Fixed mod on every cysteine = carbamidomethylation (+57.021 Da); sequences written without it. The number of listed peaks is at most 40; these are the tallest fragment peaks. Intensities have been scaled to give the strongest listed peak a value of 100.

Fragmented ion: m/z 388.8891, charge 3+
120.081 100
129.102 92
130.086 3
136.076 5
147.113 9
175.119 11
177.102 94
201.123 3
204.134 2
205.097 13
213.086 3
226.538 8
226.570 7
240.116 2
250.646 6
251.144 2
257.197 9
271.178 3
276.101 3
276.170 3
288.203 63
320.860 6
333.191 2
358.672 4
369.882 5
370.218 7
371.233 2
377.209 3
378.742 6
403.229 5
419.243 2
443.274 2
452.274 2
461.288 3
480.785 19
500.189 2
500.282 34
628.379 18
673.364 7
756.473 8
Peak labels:
imm F: 120.081
y(1): 175.119
a(2): 177.102
b(2): 205.097
int. PD: 213.086
y(4)(2+): 250.646
int. KK: 257.197
y(2)-NH3: 271.178
int. FK: 276.170
y(2): 288.203
y(8)(3+): 320.860
b(6)(2+): 333.191
y(9)(3+): 369.882
y(9)(3+)+i: 370.218
y(6)(2+): 378.742
y(3): 403.229
y(7)-H2O(2+): 443.274
y(7)(2+): 452.274
int. GFKK: 461.288
y(8)(2+): 480.785
y(4): 500.282
y(5): 628.379
y(6): 756.473
Top candidate: GFGFKKPDLR (very strong, 99%)
Modifications: none | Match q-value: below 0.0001 | From protein: DNA polymerase III PolC-type (polC, H9UEM6) | Residues: 1307-1316 | Measured neutral mass: 1163.645 Da | Stretches of unproven order: none

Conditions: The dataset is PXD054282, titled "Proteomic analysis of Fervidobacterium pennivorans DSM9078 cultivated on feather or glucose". This sample is of Fervidobacterium pennivorans DSM 9078 origin. Sample details: strain: DSM 9078; genome: CP003260. Digestion was done with trypsin. Instrument | Orbitrap Exploris 480.